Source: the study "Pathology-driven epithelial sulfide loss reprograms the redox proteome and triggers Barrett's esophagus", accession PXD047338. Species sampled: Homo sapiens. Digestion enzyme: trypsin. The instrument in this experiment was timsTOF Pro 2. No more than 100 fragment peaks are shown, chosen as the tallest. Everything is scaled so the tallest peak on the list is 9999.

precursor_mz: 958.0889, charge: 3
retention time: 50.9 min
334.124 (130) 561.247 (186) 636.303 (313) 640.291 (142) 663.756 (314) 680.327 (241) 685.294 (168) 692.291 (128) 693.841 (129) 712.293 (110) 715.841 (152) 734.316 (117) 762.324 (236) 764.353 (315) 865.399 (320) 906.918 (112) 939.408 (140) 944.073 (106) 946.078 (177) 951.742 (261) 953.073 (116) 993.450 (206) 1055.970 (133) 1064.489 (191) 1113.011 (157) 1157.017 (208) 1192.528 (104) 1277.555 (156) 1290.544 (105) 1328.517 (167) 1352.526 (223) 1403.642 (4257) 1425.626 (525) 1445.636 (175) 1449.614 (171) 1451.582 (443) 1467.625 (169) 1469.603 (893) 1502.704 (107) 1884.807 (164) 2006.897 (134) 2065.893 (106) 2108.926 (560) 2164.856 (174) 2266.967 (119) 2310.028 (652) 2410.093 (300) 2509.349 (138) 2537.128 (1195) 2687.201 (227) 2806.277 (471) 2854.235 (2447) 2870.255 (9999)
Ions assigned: 636.303 is y6, 764.353 is y8, 865.399 is y9, 993.450 is y10, 1064.489 is y11, 1403.642 is y15, 1502.704 is y16, 1884.807 is y20, 1055.970 is y22++, 334.124 is b2, 561.247 is b4, 762.324 is b6, 1469.603 is b13, 2108.926 is b20, 1352.526 is b12-H2O, 1451.582 is b13-H2O
Candidate sequences: {"WM[Oxidation]QVSNPEAGETVPGGQAQTGASTESGR and an aluminium ion in place of three protons (+23.958 Da), position not fixed by the fragments": "25%", "W[Oxidation]MQVSNPEAGETVPGGQAQTGASTESGR, carrying an aluminium ion in place of three protons (+23.958 Da) at an undetermined site": "15%"}